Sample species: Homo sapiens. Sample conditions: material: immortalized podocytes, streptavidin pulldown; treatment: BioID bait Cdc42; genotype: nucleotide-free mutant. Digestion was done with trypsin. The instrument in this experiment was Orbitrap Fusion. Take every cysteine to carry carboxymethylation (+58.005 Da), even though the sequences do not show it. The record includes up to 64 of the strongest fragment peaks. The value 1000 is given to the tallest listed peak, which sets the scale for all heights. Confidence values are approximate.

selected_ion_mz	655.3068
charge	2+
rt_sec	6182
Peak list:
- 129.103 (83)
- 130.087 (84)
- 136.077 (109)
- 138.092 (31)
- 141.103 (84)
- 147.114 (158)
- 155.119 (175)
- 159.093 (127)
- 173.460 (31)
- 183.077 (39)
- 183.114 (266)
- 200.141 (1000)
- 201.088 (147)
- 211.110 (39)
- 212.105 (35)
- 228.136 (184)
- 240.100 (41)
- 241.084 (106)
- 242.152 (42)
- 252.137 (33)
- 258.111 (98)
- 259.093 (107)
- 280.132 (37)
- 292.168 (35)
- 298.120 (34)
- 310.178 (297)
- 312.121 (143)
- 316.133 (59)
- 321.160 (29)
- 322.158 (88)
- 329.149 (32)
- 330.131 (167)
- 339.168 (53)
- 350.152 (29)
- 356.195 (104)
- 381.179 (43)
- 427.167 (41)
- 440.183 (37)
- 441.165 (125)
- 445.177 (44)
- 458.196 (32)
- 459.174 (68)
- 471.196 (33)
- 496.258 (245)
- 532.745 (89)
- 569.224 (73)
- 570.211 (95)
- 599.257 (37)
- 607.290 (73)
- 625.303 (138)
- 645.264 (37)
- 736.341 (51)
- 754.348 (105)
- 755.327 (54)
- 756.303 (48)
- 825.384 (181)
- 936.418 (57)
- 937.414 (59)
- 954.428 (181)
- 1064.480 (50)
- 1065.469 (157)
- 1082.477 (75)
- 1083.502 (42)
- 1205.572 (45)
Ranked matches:
#1 NLQEAEEWYK, probability 0.99
Modifications: none
Molecular formula: C59H84N14O20
Theoretical neutral mass: 1308.5986 Da
Ion assignments:
200.14 a(2)
310.18 y(2)
496.26 y(3)
228.14 b(2)
954.43 y(7)
825.38 y(6)
330.13 internal-EAE
147.11 y(1)
1065.47 y(8)-NH3
201.09 internal-EA
312.12 internal-EAE-H2O
625.30 y(4)
159.09 W immonium
136.08 Y immonium
259.09 internal-EE
241.08 internal-EE-H2O
754.35 y(5)
356.20 b(3)
258.11 internal-QE
532.75 y(8)-H2O++
322.16 internal-WY-CO
130.09 y(1)-NH3
129.10 y(1)-H2O
1082.48 y(8)
607.29 y(4)-H2O
459.17 internal-EAEE
316.13 internal-EW
937.41 y(7)-H2O isotope
936.42 y(7)-H2O
339.17 b(3)-NH3
736.34 y(5)-H2O
1064.48 y(8)-H2O
445.18 internal-EEW
242.15 internal-LQ
240.10 internal-QE-H2O
427.17 internal-EEW-H2O
211.11 b(2)-NH3
183.08 internal-EA-H2O
292.17 y(2)-H2O
298.12 internal-EW-H2O
329.15 internal-QEA
350.15 internal-WY